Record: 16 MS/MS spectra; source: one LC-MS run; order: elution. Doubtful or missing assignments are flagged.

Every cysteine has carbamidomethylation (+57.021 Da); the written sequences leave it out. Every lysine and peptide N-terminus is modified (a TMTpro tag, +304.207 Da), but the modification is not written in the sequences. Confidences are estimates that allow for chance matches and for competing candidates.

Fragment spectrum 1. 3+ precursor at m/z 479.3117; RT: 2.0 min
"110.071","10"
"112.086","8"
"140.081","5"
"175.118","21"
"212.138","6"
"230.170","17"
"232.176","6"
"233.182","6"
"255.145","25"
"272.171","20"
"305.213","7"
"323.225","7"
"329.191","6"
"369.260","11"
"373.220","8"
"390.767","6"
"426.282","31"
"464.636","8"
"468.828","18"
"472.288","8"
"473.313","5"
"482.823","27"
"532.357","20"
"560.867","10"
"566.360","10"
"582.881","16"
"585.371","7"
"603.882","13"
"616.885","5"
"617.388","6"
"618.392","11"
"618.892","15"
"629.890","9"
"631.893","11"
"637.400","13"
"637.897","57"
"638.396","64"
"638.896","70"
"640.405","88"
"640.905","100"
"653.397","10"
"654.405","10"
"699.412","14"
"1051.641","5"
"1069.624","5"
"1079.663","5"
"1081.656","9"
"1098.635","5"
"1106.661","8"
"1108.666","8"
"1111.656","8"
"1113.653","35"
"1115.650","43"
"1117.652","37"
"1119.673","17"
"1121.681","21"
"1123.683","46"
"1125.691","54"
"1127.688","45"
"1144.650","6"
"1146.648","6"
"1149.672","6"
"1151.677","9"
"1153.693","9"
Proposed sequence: KNIVTPR (99%)
Chemical formula: C52[13C]14H116N14[15N]4O16
Calculated mass: 1434.9168 Da
Specificity: one end was not made by the enzyme
Annotated peaks: 175.118 y1 +R, 272.171 y2 +P, 373.220 y3 +T, 472.288 y4 +V, 585.371 y5 +I, 699.412 y6 +N, 369.260 b1++ +K, 426.282 b2++ +N, 482.823 b3++ +I, 532.357 b4++ +V, 582.881 b5++ +T, 255.145 y2-NH3, 473.313 precursor-H2O+++, 112.086 imm. R-NH3, 305.213 whole tag

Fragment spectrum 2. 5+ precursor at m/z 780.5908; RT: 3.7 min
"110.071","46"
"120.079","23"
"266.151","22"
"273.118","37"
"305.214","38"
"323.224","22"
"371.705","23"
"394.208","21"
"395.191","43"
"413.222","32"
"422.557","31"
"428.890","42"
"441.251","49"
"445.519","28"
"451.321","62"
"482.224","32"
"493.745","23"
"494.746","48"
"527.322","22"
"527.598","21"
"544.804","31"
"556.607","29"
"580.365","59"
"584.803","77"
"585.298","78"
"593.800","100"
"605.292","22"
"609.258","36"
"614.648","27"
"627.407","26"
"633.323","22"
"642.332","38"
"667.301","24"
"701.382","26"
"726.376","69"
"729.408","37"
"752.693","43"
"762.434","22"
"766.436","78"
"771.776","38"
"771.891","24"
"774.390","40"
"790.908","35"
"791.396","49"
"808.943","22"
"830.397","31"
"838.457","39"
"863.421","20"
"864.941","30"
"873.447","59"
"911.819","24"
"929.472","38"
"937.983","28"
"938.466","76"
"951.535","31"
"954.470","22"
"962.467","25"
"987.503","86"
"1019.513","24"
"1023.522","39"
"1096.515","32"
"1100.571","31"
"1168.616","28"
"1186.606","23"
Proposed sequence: EQSHAEISPPAESGQAVEECKEEGEEK isolated at M+2 (90%)
Chemical formula: C145[13C]21H265N37[15N]6O61S
Calculated mass: 3895.9203 Da
Annotated peaks: 451.321 y1 +K, 580.365 y2 +E, 766.436 y4 +GE, 873.447 y9++, 937.983 y10++ +E, 987.503 y11++ +V, 493.745 b6++, 1186.606 b8 +IS, 593.800 b8++, 642.332 b9++ +P, 726.376 b11++ +PA, 790.908 b12++ +E, 962.467 b16++, 864.941 y9-NH3++, 584.803 b8-H2O++, 585.298 b8-NH3++, 633.323 b9-H2O++, 266.151 PPA internal, 273.118 SGQ internal, 395.191 PPAE internal, 482.224 PPAES internal, 110.071 imm. H, 305.214 whole tag

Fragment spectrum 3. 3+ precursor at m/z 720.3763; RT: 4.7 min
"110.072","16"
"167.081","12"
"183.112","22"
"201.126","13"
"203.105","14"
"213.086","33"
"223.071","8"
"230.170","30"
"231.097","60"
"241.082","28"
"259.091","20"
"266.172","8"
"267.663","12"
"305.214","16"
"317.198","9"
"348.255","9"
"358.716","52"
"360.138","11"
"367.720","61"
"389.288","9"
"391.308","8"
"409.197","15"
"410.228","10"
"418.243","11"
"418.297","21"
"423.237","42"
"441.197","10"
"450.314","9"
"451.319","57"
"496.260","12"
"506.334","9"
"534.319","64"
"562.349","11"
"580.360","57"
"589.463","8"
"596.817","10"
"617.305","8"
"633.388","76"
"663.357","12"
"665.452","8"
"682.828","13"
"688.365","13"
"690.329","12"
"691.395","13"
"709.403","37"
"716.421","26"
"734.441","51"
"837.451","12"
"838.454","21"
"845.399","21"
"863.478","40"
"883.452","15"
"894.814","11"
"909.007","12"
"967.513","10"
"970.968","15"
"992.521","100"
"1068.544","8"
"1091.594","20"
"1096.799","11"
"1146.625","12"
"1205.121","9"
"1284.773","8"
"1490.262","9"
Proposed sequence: TQVTEEVTEEEEK (99%)
Chemical formula: C79[13C]14H153N17[15N]4O36
Calculated mass: 2158.1138 Da
Specificity: one end was not made by the enzyme
Annotated peaks: 451.319 y1 +K, 580.360 y2 +E, 709.403 y3 +E, 838.454 y4 +E, 1068.544 y6 +TE, 534.319 b2 +TQ, 633.388 b3 +V, 734.441 b4 +T, 863.478 b5 +E, 992.521 b6 +E, 1091.594 b7 +V, 562.349 y2-H2O, 691.395 y3-H2O, 716.421 b4-H2O, 213.086 TE-H2O internal, 231.097 TE internal, 241.082 EE-H2O internal, 259.091 EE internal, 360.138 TEE internal, 305.214 whole tag

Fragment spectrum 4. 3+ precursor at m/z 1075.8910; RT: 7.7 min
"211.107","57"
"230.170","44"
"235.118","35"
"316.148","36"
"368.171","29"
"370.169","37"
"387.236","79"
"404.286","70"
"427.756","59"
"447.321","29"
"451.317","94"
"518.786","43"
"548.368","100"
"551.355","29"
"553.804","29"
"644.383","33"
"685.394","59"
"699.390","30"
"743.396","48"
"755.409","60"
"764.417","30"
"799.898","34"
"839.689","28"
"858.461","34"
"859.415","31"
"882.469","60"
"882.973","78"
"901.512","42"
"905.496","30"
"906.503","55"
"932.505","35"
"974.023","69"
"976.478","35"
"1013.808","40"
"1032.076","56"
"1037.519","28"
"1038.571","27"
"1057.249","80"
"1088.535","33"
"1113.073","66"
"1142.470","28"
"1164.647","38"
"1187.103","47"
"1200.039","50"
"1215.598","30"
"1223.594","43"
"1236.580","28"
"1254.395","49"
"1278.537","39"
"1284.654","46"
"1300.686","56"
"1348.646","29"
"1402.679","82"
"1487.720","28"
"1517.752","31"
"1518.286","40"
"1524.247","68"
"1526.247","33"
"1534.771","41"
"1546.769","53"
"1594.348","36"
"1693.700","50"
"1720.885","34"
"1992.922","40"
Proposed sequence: VFTFTHNPHQLHVFETCYNPK isolated at M+1 (70%)
Annotated peaks: 451.317 y1 +K, 548.368 y2 +P, 1215.598 y7, 799.898 y10++ +HVF, 1037.519 y14++, 404.286 b1 +V, 551.355 b2 +F, 882.469 b12++, 1402.679 y20-NH3++, 882.973 b12++ isotope

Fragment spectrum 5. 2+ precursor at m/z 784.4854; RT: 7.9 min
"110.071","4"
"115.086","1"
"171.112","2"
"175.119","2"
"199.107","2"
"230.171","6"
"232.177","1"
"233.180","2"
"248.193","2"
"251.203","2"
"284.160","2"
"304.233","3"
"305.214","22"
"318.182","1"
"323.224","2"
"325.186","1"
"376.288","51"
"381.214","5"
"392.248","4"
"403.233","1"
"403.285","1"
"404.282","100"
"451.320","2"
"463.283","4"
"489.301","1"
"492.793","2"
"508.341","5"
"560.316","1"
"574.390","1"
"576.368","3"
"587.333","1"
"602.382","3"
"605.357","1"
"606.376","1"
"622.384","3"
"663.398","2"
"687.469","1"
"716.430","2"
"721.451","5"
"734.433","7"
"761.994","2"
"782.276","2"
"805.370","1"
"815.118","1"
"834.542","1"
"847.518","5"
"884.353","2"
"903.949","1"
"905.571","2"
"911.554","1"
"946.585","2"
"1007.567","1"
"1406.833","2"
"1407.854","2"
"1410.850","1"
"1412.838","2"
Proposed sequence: SALSAIVNGK (99%)
Chemical formula: C57[13C]14H124N14[15N]4O20
Calculated mass: 1566.9590 Da
Annotated peaks: 451.320 y1 +K, 508.341 y2 +G, 622.384 y3 +N, 721.451 y4 +V, 834.542 y5 +I, 905.571 y6 +A, 392.248 b1 +S, 463.283 b2 +A, 576.368 b3 +L, 663.398 b4 +S, 734.433 b5 +A, 847.518 b6 +I, 946.585 b7 +V, 605.357 y3-NH3, 716.430 b5-H2O, 305.214 whole tag

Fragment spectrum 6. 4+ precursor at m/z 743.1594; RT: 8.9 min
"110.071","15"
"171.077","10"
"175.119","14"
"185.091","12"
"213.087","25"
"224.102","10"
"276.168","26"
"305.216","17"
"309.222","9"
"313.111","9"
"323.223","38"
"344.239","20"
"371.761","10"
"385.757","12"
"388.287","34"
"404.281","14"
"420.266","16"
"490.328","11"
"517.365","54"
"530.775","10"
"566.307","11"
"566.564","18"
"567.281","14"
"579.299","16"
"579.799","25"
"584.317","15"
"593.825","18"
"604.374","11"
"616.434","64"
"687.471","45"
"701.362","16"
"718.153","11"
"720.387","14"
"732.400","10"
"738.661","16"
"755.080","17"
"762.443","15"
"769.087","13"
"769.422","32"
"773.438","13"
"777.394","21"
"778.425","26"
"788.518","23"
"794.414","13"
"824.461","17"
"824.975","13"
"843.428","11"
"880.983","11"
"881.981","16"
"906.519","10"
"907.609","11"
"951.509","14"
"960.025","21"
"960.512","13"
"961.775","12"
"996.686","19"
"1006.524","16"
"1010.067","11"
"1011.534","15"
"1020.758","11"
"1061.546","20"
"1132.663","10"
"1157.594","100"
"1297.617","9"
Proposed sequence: VLVATCTSANGKPPSVVSWETR isolated at M+2 (90%); else VLVATCTSAN[Deamidated]GKPPSVVSWETR isolated at M+1 (5%)
A deamidated peptide is hard to tell from a heavier isotope of the unmodified one.
Chemical formula: C118[13C]14H217N31[15N]4O39S
Calculated mass: 2966.6145 Da
Annotated peaks, taking the likeliest candidate: 175.119 y1 +R, 276.168 y2 +T, 777.394 y6, 530.775 y9++ +PSV, 1157.594 y10 +P, 579.299 y10++, 880.983 y13++ +NGK, 960.025 y15++ +SA, 404.281 b1 +V, 517.365 b2 +L, 616.434 b3 +V, 687.471 b4 +A, 788.518 b5 +T, 951.509 y15-NH3++, 604.374 NGK internal, 305.216 whole tag, 579.799 y10++ isotope

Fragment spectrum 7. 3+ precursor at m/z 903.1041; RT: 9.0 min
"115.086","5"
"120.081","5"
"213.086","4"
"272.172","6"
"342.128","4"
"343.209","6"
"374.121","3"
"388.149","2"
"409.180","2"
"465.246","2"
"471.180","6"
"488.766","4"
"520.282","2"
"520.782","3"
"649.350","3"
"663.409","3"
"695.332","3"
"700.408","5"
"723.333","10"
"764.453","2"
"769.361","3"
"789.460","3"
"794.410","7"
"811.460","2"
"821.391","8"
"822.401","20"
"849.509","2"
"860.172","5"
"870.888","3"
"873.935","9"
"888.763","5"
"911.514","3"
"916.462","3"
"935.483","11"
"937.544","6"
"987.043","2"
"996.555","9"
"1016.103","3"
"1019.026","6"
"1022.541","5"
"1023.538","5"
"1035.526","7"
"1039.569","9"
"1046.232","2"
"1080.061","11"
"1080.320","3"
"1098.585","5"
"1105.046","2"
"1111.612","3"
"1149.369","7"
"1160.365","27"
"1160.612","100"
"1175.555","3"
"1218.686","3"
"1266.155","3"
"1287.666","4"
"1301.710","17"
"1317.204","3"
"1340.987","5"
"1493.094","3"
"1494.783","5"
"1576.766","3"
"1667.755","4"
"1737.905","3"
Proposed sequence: CEEVIPDEEFDPQN[Deamidated]SRLAPR isolated at M+1 (40%); else CEEVIPDEEFDPQ[Deamidated]NSRLAPR isolated at M+1 (25%)
Annotated peaks, taking the likeliest candidate: 272.172 y2 +PR, 343.209 y3 +A, 1039.569 y9, 520.282 y9++, 465.246 b1 +C, 723.333 b3 +EE, 822.401 b4 +V, 935.483 b5 +I, 1667.755 b11, 1022.541 y9-NH3, 695.332 a3, 794.410 a4, 120.081 imm. F, 520.782 y9++ isotope, 1023.538 y9-NH3 isotope

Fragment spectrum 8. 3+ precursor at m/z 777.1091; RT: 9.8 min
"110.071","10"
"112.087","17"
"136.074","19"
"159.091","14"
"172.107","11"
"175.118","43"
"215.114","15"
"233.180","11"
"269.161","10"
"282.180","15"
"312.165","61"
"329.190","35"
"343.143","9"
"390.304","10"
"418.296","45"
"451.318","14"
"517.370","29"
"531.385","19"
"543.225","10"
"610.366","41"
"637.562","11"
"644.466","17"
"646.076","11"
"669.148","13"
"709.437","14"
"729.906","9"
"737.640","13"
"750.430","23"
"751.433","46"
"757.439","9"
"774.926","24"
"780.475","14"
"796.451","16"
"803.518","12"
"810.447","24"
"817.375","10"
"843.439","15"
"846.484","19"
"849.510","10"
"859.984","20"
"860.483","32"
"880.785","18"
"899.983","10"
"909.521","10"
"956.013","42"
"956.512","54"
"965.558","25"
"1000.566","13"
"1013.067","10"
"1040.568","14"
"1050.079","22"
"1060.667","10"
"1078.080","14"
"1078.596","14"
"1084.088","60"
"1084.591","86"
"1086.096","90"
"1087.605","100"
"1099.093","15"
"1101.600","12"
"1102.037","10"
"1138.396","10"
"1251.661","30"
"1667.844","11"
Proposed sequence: ILIYNRPNMEAVPLAPGR isolated at M+1 (99%)
Chemical formula: C99[13C]7H175N27[15N]2O27S
Calculated mass: 2327.3108 Da
Annotated peaks: 175.118 y1 +R, 329.190 y3 +PG, 610.366 y6 +PLA, 709.437 y7 +V, 780.475 y8 +A, 909.521 y9 +E, 1040.568 y10 +M, 1251.661 y12 +PN, 956.013 y17++, 418.296 b1 +I, 531.385 b2 +L, 644.466 b3 +I, 774.926 b10++, 810.447 b11++ +A, 859.984 b12++ +V, 1000.566 b15++ +PLA, 215.114 y2-NH3, 312.165 y3-NH3, 1667.844 y15-NH3, 1060.667 b6-NH3, 899.983 b13-NH3++, 390.304 a1, 282.180 PLA internal, 343.143 PNM internal, 543.225 PNMEA internal, 112.087 imm. R-NH3, 136.074 imm. Y, 860.483 b12++ isotope, 956.512 y17++ isotope

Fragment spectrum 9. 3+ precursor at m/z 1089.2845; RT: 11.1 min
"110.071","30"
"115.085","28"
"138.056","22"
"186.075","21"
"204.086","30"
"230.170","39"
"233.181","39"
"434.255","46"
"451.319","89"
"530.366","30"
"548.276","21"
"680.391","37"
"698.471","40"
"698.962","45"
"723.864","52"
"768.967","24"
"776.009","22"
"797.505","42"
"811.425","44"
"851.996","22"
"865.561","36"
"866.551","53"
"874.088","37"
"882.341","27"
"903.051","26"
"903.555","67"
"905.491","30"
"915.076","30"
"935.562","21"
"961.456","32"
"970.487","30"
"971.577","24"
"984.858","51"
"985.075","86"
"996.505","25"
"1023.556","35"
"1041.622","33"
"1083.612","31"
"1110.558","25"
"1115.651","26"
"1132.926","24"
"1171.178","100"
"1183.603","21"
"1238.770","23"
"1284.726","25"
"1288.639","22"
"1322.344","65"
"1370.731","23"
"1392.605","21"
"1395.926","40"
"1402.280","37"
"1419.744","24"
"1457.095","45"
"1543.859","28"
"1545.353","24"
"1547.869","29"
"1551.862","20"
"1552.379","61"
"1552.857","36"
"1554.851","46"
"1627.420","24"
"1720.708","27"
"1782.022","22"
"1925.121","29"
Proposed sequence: EKPKPTPDYLMQLMNDK isolated at M+1 (99%)
Chemical formula: C122[13C]28H246N26[15N]8O40S2
Calculated mass: 3263.8404 Da
Annotated peaks: 451.319 y1 +K, 680.391 y3 +ND, 811.425 y4 +M, 1183.603 y7 +MQL, 434.255 b1 +E, 866.551 b2 +K, 1395.926 b4 +PK, 698.471 b4++, 797.505 b6++ +PT, 903.555 b8++ +PD, 985.075 b9++ +Y, 1041.622 b10++ +L, 1171.178 b12++ +MQ, 1284.726 b14-NH3++

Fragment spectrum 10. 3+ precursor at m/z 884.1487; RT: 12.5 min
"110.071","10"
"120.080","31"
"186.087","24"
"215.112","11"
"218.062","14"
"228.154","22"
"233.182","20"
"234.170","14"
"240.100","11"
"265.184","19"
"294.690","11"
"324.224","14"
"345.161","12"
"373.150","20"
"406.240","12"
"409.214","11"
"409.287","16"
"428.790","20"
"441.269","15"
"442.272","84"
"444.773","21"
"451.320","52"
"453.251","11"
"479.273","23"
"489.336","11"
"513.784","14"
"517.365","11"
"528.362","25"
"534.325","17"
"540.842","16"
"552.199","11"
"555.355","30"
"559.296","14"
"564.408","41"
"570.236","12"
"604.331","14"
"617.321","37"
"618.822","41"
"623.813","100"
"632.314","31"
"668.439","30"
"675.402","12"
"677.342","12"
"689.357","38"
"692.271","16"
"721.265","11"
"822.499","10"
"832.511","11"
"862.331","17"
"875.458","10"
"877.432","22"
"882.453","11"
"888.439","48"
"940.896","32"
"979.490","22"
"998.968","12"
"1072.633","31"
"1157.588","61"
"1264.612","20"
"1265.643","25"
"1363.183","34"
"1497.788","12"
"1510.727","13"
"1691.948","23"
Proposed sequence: HILYGCSELFNATQFIK isolated at M+1 (99%)
Chemical formula: C110[13C]14H191N25[15N]4O32S
Calculated mass: 2648.4282 Da
Annotated peaks: 451.320 y1 +K, 564.408 y2 +I, 442.272 b1 +H, 555.355 b2 +I, 668.439 b3 +L, 444.773 b5++ +YG, 1264.612 b8 +CSE, 689.357 b9++ +L, 822.499 y4-NH3, 559.296 b7-H2O++, 623.813 b8-H2O++, 110.071 imm. H, 120.080 imm. F

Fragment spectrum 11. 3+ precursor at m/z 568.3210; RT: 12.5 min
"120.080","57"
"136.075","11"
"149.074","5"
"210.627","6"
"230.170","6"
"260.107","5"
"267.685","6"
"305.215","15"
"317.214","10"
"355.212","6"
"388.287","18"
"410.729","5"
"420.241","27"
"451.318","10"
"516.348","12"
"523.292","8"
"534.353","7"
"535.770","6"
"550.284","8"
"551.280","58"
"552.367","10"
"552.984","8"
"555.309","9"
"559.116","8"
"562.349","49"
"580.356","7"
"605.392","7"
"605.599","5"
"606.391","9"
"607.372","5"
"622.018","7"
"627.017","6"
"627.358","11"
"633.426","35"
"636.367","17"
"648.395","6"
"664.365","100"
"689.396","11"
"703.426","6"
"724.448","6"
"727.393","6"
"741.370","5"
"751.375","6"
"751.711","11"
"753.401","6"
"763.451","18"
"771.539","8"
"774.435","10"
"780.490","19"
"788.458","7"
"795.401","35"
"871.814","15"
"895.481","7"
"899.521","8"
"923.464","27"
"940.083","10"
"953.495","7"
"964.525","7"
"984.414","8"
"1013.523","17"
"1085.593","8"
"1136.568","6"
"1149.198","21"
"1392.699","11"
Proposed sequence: DMLMQFVT[Dehydrated]K (85%)
Chemical formula: C65[13C]14H129N13[15N]4O19S2
Calculated mass: 1701.9443 Da
Annotated peaks: 451.318 y1 +K, 534.353 y2 +T[Dehydrated], 267.685 y2++, 633.426 y3 +V, 317.214 y3++, 780.490 y4 +F, 420.241 b1 +D, 551.280 b2 +M, 664.365 b3 +L, 795.401 b4 +M, 923.464 b5 +Q, 516.348 y2-H2O, 523.292 a2, 636.367 a3, 260.107 MQ internal, 120.080 imm. F, 305.215 whole tag

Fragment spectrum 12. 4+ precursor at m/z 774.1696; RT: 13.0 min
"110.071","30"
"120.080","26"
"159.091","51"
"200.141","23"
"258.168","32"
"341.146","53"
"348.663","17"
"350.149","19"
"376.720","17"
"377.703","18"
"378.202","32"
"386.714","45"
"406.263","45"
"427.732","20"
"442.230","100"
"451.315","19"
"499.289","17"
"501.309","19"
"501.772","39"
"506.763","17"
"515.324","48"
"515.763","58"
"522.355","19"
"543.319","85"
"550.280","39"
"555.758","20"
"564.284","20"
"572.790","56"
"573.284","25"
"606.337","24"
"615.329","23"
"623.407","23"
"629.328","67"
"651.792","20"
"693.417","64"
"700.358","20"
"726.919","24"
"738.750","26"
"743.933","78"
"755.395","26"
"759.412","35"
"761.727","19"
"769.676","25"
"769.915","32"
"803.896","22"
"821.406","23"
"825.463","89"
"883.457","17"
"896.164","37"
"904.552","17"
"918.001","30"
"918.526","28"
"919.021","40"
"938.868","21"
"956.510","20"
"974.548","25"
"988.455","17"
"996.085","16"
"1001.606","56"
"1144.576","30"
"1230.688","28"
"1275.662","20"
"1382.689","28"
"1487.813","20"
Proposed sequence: THPDQFNLWYTLDRPPIGWK isolated at M+1 (99%)
Chemical formula: C134[13C]14H216N32[15N]4O36
Calculated mass: 3091.6529 Da
Annotated peaks: 451.315 y1 +K, 904.552 y5, 1001.606 y6 +P, 501.309 y6++, 693.417 y9++ +LDR, 743.933 y10++ +T, 825.463 y11++ +Y, 1275.662 y18++, 406.263 b1 +T, 543.319 b2 +H, 755.395 b4 +PD, 378.202 b4++, 883.457 b5 +Q, 442.230 b5++, 515.763 b6++ +F, 1144.576 b7 +N, 572.790 b7++, 629.328 b8++ +L, 803.896 b10++ +WY, 506.763 b6-H2O++, 515.324 a2, 341.146 PDQ internal, 350.149 WY internal, 110.071 imm. H, 120.080 imm. F, 159.091 imm. W

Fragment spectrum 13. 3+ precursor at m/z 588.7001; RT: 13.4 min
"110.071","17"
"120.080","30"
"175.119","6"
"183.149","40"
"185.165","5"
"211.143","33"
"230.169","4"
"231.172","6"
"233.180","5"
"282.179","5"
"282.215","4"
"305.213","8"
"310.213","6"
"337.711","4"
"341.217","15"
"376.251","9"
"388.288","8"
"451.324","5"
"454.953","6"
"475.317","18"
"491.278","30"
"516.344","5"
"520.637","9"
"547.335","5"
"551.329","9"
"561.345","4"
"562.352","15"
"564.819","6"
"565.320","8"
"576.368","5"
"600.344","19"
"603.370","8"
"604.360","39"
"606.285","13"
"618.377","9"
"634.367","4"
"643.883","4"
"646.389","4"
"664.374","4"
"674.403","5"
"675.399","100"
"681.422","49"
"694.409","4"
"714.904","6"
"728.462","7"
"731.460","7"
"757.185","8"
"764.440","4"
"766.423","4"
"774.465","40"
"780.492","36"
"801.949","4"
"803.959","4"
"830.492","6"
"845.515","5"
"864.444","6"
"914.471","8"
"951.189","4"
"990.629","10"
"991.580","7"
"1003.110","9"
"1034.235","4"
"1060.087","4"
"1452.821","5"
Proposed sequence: ADIAVPLVFT[Dehydrated]K (90%)
Chemical formula: C72[13C]14H140N14[15N]4O20
Calculated mass: 1763.0842 Da
Annotated peaks: 451.324 y1 +K, 681.422 y3 +FT[Dehydrated], 341.217 y3++, 780.492 y4 +V, 990.629 y6 +PL, 376.251 b1 +A, 491.278 b2 +D, 604.360 b3 +I, 675.399 b4 +A, 774.465 b5 +V, 516.344 y2-H2O, 576.368 a3, 183.149 PL-CO internal, 211.143 PL internal, 310.213 VPL internal, 120.080 imm. F, 305.213 whole tag

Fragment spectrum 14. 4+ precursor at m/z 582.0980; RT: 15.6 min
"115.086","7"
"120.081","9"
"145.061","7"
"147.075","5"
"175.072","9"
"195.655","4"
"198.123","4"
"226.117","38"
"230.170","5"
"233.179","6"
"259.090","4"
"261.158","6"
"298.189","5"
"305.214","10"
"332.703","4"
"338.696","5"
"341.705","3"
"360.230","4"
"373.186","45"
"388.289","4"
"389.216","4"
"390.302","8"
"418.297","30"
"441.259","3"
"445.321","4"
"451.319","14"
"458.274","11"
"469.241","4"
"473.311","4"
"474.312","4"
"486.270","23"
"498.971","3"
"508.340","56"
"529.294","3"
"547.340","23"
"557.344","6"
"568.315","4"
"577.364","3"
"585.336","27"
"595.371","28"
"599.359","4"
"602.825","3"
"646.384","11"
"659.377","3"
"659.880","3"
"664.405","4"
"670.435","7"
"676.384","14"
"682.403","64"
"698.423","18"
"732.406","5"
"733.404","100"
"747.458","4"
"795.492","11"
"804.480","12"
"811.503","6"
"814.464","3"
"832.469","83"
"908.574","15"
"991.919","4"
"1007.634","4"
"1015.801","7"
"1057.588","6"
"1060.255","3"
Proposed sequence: IEEGVPQFLVLISSGK isolated at M+1 (99%)
Chemical formula: C95[13C]14H180N20[15N]4O30
Calculated mass: 2323.3648 Da
Annotated peaks: 451.319 y1 +K, 508.340 y2 +G, 595.371 y3 +S, 298.189 y3++, 682.403 y4 +S, 341.705 y4++, 795.492 y5 +I, 908.574 y6 +L, 1007.634 y7 +V, 698.423 y10++ +QFL, 418.297 b1 +I, 547.340 b2 +E, 676.384 b3 +E, 733.404 b4 +G, 832.469 b5 +V, 1057.588 b7 +PQ, 577.364 y3-H2O, 332.703 y4-H2O++, 814.464 b5-H2O, 390.302 a1, 804.480 a5, 145.061 SG internal, 147.075 SS-CO internal, 175.072 SS internal, 198.123 PQ-CO internal, 226.117 PQ internal, 259.090 EE internal, 261.158 FL internal, 360.230 FLV internal, 373.186 PQF internal, 389.216 QFL internal, 473.311 FLVL internal, 486.270 PQFL internal, 585.336 PQFLV internal, 120.081 imm. F, 305.214 whole tag

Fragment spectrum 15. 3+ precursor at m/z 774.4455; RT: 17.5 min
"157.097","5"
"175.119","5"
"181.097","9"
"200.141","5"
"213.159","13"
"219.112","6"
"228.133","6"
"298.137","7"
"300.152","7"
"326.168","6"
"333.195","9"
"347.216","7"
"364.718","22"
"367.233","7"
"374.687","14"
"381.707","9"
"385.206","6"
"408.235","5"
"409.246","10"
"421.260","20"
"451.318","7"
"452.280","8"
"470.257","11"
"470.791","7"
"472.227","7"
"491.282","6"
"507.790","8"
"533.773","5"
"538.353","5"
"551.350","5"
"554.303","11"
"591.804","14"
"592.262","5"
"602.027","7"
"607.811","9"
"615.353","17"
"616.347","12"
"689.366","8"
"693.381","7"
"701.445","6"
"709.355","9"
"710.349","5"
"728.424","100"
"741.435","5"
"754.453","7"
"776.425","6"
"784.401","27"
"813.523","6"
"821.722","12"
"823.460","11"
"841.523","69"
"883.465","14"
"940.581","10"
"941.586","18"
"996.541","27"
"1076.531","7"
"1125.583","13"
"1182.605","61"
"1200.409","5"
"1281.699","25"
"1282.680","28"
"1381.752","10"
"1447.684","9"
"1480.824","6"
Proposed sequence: FYLLVVVGEIVTEEHLR isolated at M+1 (99%)
Chemical formula: C103[13C]7H175N23[15N]2O29
Calculated mass: 2319.3163 Da
Annotated peaks: 175.119 y1 +R, 554.303 y4 +EHL, 784.401 y6 +TE, 883.465 y7 +V, 996.541 y8 +I, 1125.583 y9 +E, 1182.605 y10 +G, 591.804 y10++, 1281.699 y11 +V, 452.280 b1 +F, 615.353 b2 +Y, 728.424 b3 +L, 841.523 b4 +L, 940.581 b5 +V, 408.235 y3-NH3, 157.097 VG internal, 213.159 LV internal, 300.152 GEI internal, 385.206 VVGE internal, 941.586 b5 isotope

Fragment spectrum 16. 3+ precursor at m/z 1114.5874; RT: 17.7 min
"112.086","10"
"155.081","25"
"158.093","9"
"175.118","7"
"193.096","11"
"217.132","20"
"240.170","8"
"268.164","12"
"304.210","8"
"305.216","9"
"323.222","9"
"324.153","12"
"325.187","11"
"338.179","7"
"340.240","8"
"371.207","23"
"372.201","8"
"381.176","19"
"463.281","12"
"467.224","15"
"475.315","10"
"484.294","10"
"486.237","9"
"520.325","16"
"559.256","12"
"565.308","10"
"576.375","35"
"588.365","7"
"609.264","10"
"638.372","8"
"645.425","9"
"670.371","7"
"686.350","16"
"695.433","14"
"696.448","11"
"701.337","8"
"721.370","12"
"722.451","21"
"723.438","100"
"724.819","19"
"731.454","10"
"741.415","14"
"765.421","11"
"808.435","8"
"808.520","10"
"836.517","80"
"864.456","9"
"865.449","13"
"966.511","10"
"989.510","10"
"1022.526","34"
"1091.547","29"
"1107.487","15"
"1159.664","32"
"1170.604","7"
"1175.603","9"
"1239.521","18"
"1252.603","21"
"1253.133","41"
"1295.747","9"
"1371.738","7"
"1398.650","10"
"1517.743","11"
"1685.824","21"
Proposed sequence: GTLFLPPEPGPFPGIVDMFGTGGGLLEYR isolated at M+3 (90%)
Chemical formula: C151[13C]7H237N33[15N]2O42S
Calculated mass: 3337.7382 Da
Annotated peaks: 175.118 y1 +R, 338.179 y2 +Y, 467.224 y3 +E, 864.456 y8, 1022.526 y10 +GT, 463.281 b2 +GT, 576.375 b3 +L, 723.438 b4 +F, 836.517 b5 +L, 1159.664 b8 +PPE, 158.093 y1-NH3, 1398.650 y13-NH3, 1295.747 b10-H2O, 808.520 a5, 268.164 PGI internal, 324.153 PPE internal, 381.176 PEPG internal, 112.086 imm. R-NH3, 305.216 whole tag

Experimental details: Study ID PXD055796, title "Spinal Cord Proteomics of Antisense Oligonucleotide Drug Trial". Sample source (organism): Homo sapiens. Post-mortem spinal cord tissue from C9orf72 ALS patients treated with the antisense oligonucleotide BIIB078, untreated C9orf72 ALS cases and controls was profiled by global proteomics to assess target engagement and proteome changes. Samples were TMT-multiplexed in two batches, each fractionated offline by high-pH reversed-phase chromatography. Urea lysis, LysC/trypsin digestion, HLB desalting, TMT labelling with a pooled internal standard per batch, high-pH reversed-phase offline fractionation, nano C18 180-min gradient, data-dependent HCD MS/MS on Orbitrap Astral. Conditions of this sample: run type: fraction series; material: spinal cord tissue; extract: high-pH reversed-phase peptide fraction; fraction: 28. The peptides come from proteins digested with trypsin. Peptides were fragmented with HCD and the spectra were recorded on Orbitrap Astral.